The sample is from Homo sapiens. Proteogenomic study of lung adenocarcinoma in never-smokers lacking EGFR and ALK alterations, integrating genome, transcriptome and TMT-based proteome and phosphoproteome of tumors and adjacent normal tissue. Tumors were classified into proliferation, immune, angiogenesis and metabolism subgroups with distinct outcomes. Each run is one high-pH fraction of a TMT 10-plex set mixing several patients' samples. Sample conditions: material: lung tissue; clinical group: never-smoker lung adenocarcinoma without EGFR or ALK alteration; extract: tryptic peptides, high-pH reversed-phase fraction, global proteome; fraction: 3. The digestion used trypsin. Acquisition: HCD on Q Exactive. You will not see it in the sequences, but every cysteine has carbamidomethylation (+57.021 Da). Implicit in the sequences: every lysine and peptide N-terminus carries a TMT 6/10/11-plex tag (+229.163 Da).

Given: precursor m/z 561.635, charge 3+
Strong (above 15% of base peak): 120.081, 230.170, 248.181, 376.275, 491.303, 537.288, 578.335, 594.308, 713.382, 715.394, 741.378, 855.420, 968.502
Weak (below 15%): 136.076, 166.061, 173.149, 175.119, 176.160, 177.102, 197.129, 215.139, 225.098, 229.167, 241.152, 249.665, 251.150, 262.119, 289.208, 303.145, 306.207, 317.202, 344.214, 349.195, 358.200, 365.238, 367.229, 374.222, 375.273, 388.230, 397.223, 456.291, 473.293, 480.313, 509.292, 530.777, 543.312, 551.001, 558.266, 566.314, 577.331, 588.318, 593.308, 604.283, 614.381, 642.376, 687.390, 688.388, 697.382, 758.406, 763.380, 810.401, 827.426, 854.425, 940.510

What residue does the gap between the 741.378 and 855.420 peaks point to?
The gap amounts to 114.042; the matching residue is asparagine (N) at residue mass 114.043.

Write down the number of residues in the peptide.
A total of 11 residues.

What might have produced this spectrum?
SGYGFNLHSDK
Assignment confidence: 0.99

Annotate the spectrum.
578.34	y3
855.42	b6
230.17	tag ion
376.28	y1
594.31	b4
741.38	b5
120.08	F immonium
491.30	y2
715.39	y4
713.38	a5
537.29	b3
968.50	b7
827.43	a6
358.20	y4^2
940.51	a7
349.20	y4-18^2
509.29	a3
136.08	Y immonium
374.22	b2
317.20	b1
251.15	internal LH
225.10	internal HS
697.38	y4-18
566.31	a4
262.12	internal FN
289.21	a1
473.29	y2-18

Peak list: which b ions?
b1, b2, b3, b4, b5, b6 and b7.

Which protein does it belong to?
Na(+)/H(+) exchange regulatory cofactor NHE-RF1 (NHERF1, O14745), residues 162 to 172.